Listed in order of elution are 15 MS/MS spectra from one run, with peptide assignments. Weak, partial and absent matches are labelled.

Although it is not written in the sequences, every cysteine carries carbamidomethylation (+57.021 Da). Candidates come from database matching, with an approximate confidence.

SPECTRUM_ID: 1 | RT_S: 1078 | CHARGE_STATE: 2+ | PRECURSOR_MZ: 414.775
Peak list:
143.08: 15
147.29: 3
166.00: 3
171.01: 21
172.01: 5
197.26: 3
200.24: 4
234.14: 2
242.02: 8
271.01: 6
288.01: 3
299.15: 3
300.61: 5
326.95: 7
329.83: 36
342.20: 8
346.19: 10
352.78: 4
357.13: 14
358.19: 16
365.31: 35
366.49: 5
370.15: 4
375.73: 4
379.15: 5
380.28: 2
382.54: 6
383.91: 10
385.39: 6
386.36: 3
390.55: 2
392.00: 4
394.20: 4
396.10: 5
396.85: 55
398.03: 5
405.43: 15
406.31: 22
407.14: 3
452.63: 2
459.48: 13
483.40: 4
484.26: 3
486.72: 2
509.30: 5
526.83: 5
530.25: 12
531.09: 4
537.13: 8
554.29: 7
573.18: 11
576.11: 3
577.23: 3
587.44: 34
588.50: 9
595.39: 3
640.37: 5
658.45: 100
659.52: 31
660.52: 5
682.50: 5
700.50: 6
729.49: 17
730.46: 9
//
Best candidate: VAAGAIAKK [99%]
Theoretical neutral mass: 827.5229 Da
Intensity explained: 56%
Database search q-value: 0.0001
Measured neutral mass: 827.535 Da
Peak annotations: [(346.19, "y_3"), (459.48, "y_4"), (530.25, "y_5"), (587.44, "y_6"), (658.45, "y_7"), (329.83, "y_7^2"), (729.49, "y_8"), (365.31, "y_8^2"), (171.01, "b_2"), (242.02, "b_3"), (299.15, "b_4"), (370.15, "b_5"), (483.40, "b_6"), (554.29, "b_7"), (682.50, "b_8"), (143.08, "a_2"), (531.09, "y_5 M+1"), (588.50, "y_6 M+1"), (659.52, "y_7 M+1"), (730.46, "y_8 M+1")]

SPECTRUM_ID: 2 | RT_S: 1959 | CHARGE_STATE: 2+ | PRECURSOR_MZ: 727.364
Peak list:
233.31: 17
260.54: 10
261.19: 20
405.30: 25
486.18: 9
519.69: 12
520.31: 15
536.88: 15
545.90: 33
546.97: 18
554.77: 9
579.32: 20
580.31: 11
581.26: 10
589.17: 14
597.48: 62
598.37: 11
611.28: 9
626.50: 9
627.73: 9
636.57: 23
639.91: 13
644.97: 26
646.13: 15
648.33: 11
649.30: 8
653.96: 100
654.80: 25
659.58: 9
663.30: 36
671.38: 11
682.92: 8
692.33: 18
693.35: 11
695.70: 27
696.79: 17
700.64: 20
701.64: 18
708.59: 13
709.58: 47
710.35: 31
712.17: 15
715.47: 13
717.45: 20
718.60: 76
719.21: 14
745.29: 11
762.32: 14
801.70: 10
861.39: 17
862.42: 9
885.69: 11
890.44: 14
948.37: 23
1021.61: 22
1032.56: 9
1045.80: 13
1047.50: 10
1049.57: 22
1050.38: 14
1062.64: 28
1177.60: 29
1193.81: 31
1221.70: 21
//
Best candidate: FLMNSVNKDKEE [99%]
Theoretical neutral mass: 1452.6919 Da
Intensity explained: 43%
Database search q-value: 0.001
Measured neutral mass: 1452.713 Da
Peak annotations: [(405.30, "y_3"), (520.31, "y_4"), (648.33, "y_5"), (762.32, "y_6"), (861.39, "y_7"), (948.37, "y_8"), (1062.64, "y_9"), (1193.81, "y_10"), (597.48, "y_10^2"), (261.19, "b_2"), (692.33, "b_6"), (1049.57, "b_9"), (1177.60, "b_10"), (1032.56, "b_9-NH3"), (233.31, "a_2"), (653.96, "y_11^2 or b_11^2"), (718.60, "parent-H2O^2"), (862.42, "y_7 M+1"), (1050.38, "b_9 M+1")]

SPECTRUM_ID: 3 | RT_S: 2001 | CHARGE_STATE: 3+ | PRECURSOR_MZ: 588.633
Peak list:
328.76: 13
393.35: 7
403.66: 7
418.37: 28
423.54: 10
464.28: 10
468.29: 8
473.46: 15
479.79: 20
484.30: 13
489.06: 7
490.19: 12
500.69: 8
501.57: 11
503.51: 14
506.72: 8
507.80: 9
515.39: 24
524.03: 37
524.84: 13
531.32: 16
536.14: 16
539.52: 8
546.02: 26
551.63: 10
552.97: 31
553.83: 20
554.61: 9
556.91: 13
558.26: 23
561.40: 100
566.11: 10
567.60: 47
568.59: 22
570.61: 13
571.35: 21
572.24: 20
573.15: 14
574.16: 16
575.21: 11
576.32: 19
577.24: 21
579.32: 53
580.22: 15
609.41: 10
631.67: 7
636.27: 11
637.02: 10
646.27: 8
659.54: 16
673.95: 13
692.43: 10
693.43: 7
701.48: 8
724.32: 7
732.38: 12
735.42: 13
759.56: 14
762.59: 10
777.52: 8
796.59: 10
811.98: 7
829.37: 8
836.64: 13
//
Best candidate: TAEKAADAAEAM[+15.9949]GITAAR [99%]
Theoretical neutral mass: 1762.8520 Da
Intensity explained: 16%
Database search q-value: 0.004
Measured neutral mass: 1762.877 Da
Peak annotations: [(418.37, "y_4"), (531.32, "y_5"), (735.42, "y_7"), (403.66, "y_8^2"), (468.29, "y_9^2"), (539.52, "y_11^2"), (796.59, "y_16^2"), (829.37, "b_9"), (479.79, "b_10^2"), (515.39, "b_11^2"), (673.95, "b_14^2"), (724.32, "b_15^2")]

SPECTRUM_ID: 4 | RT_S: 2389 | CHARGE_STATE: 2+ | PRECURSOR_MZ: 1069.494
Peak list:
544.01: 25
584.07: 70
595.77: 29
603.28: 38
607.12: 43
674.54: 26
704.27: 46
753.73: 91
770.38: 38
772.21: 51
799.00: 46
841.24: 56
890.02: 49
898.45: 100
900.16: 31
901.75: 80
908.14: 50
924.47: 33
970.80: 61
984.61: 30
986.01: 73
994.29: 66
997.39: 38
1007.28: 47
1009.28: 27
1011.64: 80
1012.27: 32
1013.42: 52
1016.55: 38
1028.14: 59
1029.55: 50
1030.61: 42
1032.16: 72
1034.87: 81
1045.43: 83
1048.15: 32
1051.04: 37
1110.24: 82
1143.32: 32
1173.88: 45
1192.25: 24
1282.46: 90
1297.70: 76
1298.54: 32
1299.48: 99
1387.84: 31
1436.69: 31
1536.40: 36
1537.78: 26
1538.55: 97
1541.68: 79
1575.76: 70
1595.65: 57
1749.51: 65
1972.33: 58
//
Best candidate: AAICGACHGPDGNSPAPNFPK [90%]
Theoretical neutral mass: 2136.9469 Da
Intensity explained: 20%
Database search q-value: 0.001
Measured neutral mass: 2136.973 Da
Peak annotations: [(770.38, "y_7"), (1028.14, "y_10"), (1143.32, "y_11"), (1297.70, "y_13"), (544.01, "b_6"), (704.27, "b_7"), (841.24, "b_8"), (898.45, "b_9"), (1110.24, "b_11"), (1536.40, "b_16"), (1298.54, "y_13 M+1")]

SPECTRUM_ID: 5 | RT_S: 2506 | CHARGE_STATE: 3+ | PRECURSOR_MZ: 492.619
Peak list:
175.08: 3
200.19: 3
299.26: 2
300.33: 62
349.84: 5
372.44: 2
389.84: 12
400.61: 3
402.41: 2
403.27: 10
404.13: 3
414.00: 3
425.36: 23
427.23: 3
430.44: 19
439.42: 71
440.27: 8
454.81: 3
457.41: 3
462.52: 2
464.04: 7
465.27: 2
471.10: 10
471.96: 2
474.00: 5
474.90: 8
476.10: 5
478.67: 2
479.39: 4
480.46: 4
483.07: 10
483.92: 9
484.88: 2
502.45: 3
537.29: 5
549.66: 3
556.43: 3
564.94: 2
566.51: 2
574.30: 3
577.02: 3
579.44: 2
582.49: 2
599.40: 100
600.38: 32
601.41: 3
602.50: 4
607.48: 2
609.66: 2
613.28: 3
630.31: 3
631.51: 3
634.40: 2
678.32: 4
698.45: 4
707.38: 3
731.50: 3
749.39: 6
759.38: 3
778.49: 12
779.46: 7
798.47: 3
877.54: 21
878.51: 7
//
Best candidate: AKTAYTAAVPVIDR [99%]
Theoretical neutral mass: 1474.8144 Da
Intensity explained: 67%
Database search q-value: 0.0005
Measured neutral mass: 1474.835 Da
Peak annotations: [(175.08, "y_1"), (403.27, "y_3"), (502.45, "y_4"), (599.40, "y_5"), (300.33, "y_5^2"), (698.45, "y_6"), (471.10, "y_9^2"), (200.19, "b_2"), (707.38, "b_7"), (778.49, "b_8"), (389.84, "b_8^2"), (877.54, "b_9"), (439.42, "b_9^2"), (430.44, "b_9-H2O^2"), (404.13, "y_3 M+1"), (600.38, "y_5 M+1"), (779.46, "b_8 M+1"), (878.51, "b_9 M+1")]

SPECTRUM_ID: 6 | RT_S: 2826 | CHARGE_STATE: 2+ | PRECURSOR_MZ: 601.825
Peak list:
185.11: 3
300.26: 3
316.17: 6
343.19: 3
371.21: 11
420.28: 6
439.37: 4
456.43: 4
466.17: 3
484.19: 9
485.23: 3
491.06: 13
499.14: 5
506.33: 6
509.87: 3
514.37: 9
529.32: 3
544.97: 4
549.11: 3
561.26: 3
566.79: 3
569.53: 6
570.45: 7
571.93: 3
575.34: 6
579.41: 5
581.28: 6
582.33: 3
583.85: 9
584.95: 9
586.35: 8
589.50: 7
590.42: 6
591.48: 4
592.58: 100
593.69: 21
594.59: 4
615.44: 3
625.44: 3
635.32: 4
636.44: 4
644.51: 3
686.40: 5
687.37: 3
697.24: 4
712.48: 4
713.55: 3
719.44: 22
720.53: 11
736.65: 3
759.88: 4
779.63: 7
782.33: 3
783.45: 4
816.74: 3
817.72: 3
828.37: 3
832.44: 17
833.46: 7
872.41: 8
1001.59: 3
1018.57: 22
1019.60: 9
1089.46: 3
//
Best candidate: LAGELLDASEGK [99%]
Theoretical neutral mass: 1201.6190 Da
Intensity explained: 56%
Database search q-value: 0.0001
Measured neutral mass: 1201.635 Da
Peak annotations: [(420.28, "y_4"), (491.06, "y_5"), (719.44, "y_7"), (832.44, "y_8"), (1018.57, "y_10"), (1089.46, "y_11"), (185.11, "b_2"), (371.21, "b_4"), (484.19, "b_5"), (712.48, "b_7"), (783.45, "b_8"), (316.17, "y_3-NH3"), (1001.59, "y_10-NH3"), (466.17, "b_5-H2O"), (579.41, "b_6-H2O"), (343.19, "a_4"), (456.43, "a_5"), (592.58, "parent-H2O^2"), (485.23, "b_5 M+1"), (720.53, "y_7 M+1"), (833.46, "y_8 M+1"), (1019.60, "y_10 M+1")]

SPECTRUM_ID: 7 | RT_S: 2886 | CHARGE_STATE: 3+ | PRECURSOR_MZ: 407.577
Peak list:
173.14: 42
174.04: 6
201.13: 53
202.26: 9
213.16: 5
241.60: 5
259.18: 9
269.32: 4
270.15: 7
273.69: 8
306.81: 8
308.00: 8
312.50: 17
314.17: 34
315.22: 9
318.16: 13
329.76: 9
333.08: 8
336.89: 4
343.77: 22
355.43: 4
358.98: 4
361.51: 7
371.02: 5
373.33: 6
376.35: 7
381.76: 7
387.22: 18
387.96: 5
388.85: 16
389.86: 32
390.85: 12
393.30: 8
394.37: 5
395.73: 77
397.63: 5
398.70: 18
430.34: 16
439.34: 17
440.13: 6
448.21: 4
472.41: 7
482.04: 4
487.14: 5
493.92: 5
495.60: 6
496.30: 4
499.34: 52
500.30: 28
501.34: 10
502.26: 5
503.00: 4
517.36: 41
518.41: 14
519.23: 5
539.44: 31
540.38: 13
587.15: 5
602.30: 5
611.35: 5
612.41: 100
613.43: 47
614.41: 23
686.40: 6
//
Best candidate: ETIRGFSGILK [99%]
Theoretical neutral mass: 1219.6925 Da
Intensity explained: 15%
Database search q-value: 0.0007
Measured neutral mass: 1219.709 Da
Peak annotations: [(373.33, "y_3"), (430.34, "y_4"), (517.36, "y_5"), (259.18, "y_5^2"), (439.34, "y_8^2"), (343.77, "b_6-H2O^2"), (387.22, "b_7-H2O^2"), (518.41, "y_5 M+1")]

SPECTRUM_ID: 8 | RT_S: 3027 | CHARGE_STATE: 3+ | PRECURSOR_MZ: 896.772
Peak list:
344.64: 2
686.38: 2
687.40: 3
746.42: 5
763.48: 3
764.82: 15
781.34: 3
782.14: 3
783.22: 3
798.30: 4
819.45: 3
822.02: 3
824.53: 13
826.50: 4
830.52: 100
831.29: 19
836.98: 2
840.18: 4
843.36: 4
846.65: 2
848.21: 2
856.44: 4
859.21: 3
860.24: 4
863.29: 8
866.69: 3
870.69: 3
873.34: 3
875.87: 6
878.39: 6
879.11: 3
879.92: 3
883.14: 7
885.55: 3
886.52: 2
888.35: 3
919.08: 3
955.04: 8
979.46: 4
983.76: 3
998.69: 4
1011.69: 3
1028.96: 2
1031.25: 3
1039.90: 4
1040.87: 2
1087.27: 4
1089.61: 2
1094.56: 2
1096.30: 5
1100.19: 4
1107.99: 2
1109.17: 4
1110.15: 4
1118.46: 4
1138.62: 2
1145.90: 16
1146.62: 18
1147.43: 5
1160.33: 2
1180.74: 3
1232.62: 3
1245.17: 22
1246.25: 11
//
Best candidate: AEPTPDGIAIEGGPIGGGEVYSHGDHR [60%]
Measured neutral mass: 2687.294 Da
Peak annotations: [(919.08, "y_18^2"), (1145.90, "y_23^2"), (830.52, "y_25^3"), (781.34, "b_8"), (1094.56, "b_11")]

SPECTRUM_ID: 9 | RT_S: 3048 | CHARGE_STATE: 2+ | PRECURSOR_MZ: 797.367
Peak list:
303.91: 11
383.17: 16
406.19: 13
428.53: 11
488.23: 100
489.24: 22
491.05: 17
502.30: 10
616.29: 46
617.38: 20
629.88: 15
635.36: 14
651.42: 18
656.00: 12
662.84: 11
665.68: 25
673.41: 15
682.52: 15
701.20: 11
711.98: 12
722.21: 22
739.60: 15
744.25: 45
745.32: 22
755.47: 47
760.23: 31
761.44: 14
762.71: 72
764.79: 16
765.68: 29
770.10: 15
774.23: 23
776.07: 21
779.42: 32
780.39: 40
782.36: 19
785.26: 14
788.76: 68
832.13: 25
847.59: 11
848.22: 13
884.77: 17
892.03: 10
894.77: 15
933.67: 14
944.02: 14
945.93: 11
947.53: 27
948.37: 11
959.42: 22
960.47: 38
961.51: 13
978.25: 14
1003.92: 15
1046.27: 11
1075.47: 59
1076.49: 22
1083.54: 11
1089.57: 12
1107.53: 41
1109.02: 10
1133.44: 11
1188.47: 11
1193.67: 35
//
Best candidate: YELLGADSEDPNDR [99%]
Theoretical neutral mass: 1592.6954 Da
Intensity explained: 24%
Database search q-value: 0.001
Measured neutral mass: 1592.719 Da
Peak annotations: [(616.29, "y_5"), (947.53, "y_8"), (1075.47, "y_10"), (1188.47, "y_11"), (651.42, "y_12^2"), (406.19, "b_3"), (960.47, "b_9-H2O"), (788.76, "parent-H2O^2"), (617.38, "y_5 M+1"), (948.37, "y_8 M+1"), (961.51, "b_9-H2O M+1"), (1076.49, "y_10 M+1")]

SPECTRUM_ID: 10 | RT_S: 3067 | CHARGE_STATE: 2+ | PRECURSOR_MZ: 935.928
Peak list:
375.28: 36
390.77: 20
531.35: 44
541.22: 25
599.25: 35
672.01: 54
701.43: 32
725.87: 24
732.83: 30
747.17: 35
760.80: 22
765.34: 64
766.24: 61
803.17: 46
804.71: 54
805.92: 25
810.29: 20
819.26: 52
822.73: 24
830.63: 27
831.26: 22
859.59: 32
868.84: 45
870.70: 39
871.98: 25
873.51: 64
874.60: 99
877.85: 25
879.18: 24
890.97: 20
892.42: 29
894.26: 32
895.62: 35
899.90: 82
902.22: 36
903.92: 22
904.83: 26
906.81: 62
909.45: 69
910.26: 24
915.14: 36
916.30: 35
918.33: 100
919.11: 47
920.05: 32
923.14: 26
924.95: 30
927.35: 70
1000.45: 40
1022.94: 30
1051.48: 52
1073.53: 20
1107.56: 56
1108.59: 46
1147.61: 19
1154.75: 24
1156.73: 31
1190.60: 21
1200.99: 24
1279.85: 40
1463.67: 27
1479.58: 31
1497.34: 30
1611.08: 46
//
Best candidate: SFADGDGNGIGDM[+15.9949]SGVISR [90%]
Theoretical neutral mass: 1869.8163 Da
Intensity explained: 19%
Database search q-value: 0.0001
Measured neutral mass: 1869.841 Da
Peak annotations: [(375.28, "y_3"), (531.35, "y_5"), (765.34, "y_7"), (1107.56, "y_11"), (725.87, "y_15^2"), (819.26, "y_17^2"), (892.42, "y_18^2"), (747.17, "b_8-NH3"), (927.35, "parent-H2O^2"), (1108.59, "y_11 M+1")]

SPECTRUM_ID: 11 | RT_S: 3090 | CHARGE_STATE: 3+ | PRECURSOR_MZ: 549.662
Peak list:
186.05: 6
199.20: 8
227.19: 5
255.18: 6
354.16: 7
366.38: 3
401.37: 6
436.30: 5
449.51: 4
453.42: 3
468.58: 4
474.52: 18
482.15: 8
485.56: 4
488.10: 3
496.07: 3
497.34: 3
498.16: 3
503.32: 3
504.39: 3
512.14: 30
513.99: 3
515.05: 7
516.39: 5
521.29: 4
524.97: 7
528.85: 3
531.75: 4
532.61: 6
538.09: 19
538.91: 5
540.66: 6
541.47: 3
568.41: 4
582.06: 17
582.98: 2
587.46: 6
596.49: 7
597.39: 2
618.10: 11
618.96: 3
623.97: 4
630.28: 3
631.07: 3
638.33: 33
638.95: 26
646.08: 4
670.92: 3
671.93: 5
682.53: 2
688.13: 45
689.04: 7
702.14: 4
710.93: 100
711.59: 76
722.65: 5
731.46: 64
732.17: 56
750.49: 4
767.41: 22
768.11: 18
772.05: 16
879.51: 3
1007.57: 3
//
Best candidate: ILGEVKKEYADLLR [75%] or ILGEVKKEYADILR [20%]
Measured neutral mass: 1645.964 Da
Peak annotations (best match): [(1007.57, "y_8"), (504.39, "y_8^2"), (568.41, "y_9^2"), (618.10, "y_10^2"), (710.93, "y_12^2"), (474.52, "y_12^3"), (767.41, "y_13^2"), (227.19, "b_2"), (512.14, "b_5"), (498.16, "y_4-H2O")]

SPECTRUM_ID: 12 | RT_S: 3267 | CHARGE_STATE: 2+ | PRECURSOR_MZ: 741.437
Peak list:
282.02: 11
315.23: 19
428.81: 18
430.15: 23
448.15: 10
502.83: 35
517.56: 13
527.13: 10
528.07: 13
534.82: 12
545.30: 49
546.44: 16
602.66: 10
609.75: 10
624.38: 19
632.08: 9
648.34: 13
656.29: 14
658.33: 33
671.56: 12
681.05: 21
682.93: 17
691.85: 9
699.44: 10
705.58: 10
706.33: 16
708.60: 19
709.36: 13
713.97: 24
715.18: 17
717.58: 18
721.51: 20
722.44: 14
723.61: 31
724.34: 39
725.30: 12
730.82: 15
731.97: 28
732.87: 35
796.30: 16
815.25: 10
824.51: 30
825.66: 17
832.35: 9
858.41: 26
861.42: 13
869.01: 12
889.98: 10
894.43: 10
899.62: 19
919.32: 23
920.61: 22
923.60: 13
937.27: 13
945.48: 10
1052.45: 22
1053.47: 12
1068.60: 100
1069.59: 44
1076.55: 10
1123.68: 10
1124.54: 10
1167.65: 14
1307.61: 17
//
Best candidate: SARVPLAEVEALAR [99%]
Theoretical neutral mass: 1480.8362 Da
Intensity explained: 37%
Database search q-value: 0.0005
Measured neutral mass: 1480.859 Da
Peak annotations: [(430.15, "y_4"), (658.33, "y_6"), (858.41, "y_8"), (1068.60, "y_10"), (534.82, "y_10^2"), (1167.65, "y_11"), (315.23, "b_3"), (624.38, "b_6"), (824.51, "b_8"), (923.60, "b_9"), (1052.45, "b_10"), (1123.68, "b_11"), (1307.61, "b_13"), (732.87, "parent-H2O^2"), (825.66, "b_8 M+1"), (1053.47, "b_10 M+1"), (1069.59, "y_10 M+1")]

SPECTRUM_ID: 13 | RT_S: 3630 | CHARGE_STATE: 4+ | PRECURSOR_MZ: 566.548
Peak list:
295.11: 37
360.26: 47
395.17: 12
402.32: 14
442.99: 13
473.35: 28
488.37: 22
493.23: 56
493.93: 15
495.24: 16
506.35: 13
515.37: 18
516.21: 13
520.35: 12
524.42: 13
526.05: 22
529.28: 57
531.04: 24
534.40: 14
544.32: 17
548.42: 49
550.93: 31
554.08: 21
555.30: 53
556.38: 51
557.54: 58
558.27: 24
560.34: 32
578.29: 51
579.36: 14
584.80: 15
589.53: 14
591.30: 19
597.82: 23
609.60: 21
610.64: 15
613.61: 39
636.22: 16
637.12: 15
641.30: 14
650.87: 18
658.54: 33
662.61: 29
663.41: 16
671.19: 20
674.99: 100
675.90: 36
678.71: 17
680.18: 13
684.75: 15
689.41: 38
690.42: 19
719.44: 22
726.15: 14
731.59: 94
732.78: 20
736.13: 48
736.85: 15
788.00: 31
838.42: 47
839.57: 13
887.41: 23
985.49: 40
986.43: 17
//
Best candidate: SKDGPTPKDYQMLLESIQGR [90%]
Theoretical neutral mass: 2262.1314 Da
Intensity explained: 23%
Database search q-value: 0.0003
Measured neutral mass: 2262.163 Da
Peak annotations: [(360.26, "y_3"), (473.35, "y_4"), (560.34, "y_5"), (689.41, "y_6"), (609.60, "b_11^2"), (674.99, "b_12^2"), (731.59, "b_13^2"), (788.00, "b_14^2"), (690.42, "y_6 M+1")]

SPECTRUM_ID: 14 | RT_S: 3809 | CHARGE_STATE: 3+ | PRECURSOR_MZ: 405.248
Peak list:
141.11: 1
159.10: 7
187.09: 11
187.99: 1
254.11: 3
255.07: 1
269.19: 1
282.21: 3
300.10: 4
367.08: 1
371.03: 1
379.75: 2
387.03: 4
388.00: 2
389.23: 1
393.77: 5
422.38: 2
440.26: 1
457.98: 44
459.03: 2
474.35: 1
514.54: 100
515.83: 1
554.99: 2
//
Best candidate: DALAQLKDLVK [90%]
Theoretical neutral mass: 1212.7078 Da
Intensity explained: 82%
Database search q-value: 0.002
Measured neutral mass: 1212.722 Da
Peak annotations: [(457.98, "y_8^2"), (514.54, "y_9^2"), (187.09, "b_2"), (300.10, "b_3"), (159.10, "a_2")]

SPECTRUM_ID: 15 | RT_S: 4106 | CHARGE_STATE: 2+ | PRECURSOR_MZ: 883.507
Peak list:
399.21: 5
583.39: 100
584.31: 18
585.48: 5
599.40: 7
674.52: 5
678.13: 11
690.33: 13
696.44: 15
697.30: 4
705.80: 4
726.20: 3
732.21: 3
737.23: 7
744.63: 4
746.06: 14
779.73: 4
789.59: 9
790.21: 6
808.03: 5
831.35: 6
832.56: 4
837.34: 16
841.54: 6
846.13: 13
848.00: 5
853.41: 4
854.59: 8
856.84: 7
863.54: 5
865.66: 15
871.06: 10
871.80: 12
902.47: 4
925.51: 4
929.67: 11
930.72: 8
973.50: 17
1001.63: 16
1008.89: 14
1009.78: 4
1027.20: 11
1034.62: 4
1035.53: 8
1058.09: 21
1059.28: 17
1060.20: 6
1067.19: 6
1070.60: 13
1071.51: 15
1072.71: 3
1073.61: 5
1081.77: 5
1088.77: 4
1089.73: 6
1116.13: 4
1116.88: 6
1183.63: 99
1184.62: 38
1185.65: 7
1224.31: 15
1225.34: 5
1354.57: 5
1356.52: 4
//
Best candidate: RQQSVELTQLPPISIG [90%]
Theoretical neutral mass: 1764.9734 Da
Intensity explained: 46%
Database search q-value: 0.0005
Measured neutral mass: 1764.999 Da
Peak annotations: [(583.39, "y_6"), (696.44, "y_7"), (599.40, "b_5"), (841.54, "b_7"), (1070.60, "b_9"), (1183.63, "b_10"), (746.06, "b_13^2"), (789.59, "b_14^2"), (846.13, "b_15^2"), (584.31, "y_6 M+1"), (697.30, "y_7 M+1"), (1184.62, "b_10 M+1")]

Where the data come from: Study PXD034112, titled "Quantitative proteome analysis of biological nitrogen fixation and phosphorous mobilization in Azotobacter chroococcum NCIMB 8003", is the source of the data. Sample conditions: organism: Azotobacter chroococcum; strain: NCIMB 8003; material: cells. The digestion used trypsin. Fragmentation by CID; spectra measured on Orbitrap Fusion. Fragment m/z values are accurate only to about 0.5.